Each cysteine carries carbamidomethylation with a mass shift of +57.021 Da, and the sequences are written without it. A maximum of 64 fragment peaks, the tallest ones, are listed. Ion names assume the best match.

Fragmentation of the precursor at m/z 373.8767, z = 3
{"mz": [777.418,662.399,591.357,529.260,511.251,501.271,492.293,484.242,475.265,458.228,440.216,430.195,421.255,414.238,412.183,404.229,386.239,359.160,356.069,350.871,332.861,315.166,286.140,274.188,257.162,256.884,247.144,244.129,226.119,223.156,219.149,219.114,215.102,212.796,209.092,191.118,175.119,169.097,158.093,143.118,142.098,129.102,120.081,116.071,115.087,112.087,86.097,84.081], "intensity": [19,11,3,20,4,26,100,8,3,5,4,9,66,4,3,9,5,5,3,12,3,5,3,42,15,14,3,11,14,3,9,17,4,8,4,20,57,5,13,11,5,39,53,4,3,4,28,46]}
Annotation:
  175.119 y1 +R
  274.188 y2 +V
  421.255 y3 +F
  492.293 y4 +A
  591.357 y5 +V
  662.399 y6 +A
  777.418 y7 +D
  215.102 b2 +VD
  458.228 b4 +KD
  529.260 b5 +A
  158.093 y1-NH3
  257.162 y2-NH3
  404.229 y3-NH3
  475.265 y4-NH3
  440.216 b4-H2O
  511.251 b5-H2O
  191.118 internal AF-CO
  219.114 internal AF
  219.149 internal FV-CO
  244.129 internal DK
  247.144 internal FV
  286.140 internal DAV
  315.166 internal KDA
  430.195 internal DKDA
  84.081 imm K-NH3
  112.087 imm R-NH3
  120.081 imm F
Leading candidate: VDKDAVAFVR (confidence 0.99)
Modified residues: none
Monoisotopic mass: 1118.6084 Da
Precursor mass error: -0.1 ppm
Intensity explained: 73%

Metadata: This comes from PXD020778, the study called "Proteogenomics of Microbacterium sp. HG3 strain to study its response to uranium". Origin (species): Microbacterium sp. Experimental condition: strain: HG3. Digestion enzyme: trypsin. Mass spectrometer used: Q Exactive HF.